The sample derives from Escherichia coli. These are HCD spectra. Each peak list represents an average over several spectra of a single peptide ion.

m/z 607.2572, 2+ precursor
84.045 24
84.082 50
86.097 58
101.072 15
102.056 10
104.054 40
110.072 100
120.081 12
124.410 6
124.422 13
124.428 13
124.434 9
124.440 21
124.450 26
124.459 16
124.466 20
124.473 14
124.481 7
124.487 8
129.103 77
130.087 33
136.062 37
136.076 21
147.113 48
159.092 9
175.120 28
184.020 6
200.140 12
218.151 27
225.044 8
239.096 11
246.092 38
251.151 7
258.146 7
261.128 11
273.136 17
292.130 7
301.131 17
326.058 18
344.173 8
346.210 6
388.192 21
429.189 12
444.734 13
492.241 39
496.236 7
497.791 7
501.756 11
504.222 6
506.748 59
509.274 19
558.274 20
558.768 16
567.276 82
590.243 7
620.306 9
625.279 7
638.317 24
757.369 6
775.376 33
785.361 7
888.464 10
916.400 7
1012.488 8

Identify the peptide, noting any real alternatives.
{"MNLH(+79.97)EYQAK": 0.99}

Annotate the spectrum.
147.113 is y1; 218.151 is y2; 346.210 is y3; 509.274 is y4; 638.317 is y5; 246.092 is b2; 129.103 is y1-H2O; 130.087 is y1-NH3; 200.140 is y2-H2O; 620.306 is y5-H2O; 558.274 is prec-H3PO4++; 84.045 is immonium E-H2O; 84.082 is immonium K-NH3; 86.097 is immonium L/I; 101.072 is immonium Q; 102.056 is immonium E; 104.054 is immonium M; 110.072 is immonium H; 136.076 is immonium Y; 558.768 is prec-H3PO4++ isotope

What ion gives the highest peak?
mz=110.072; ion=immonium H; description=the immonium ion of histidine

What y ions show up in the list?
y1, y2, y3, y4 and y5.